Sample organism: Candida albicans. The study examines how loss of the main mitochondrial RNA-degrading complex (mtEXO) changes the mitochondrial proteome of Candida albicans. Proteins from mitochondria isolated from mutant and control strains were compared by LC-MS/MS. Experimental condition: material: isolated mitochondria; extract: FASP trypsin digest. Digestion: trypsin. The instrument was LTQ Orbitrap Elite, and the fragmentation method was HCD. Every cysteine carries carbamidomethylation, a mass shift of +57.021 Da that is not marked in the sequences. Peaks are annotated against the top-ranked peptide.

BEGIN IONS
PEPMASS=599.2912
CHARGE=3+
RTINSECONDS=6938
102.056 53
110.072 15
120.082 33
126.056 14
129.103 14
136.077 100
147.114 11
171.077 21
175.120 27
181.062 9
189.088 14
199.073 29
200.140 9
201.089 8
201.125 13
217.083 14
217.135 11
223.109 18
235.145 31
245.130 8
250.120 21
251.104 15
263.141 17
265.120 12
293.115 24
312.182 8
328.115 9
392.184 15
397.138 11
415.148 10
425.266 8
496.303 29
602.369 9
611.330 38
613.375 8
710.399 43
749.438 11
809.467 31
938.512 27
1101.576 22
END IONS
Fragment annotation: y1 175.120, y2 312.182, y3 425.266, y4 496.303, y5 611.330, y6 710.399, y7 809.467, y8 938.512, y9 1101.576, b2 217.083, b2-H2O 199.073, b3-H2O 328.115, b4-H2O 415.148, a1 102.056, a2 189.088, int. SY-CO 223.109, int. YV-CO 235.145, int. SY 251.104, int. YV 263.141, int. YE-CO 265.120, int. YE 293.115, int. VYE 392.184, H immonium 110.072, Y immonium 136.077
Proposed peptide: ESESYVYEVVDALHR (very high)
PTMs: none; Elemental formula: C79H118N20O28; Precursor mass error: +5.2 ppm; Explained intensity: 74%; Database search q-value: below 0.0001; Species: Candida albicans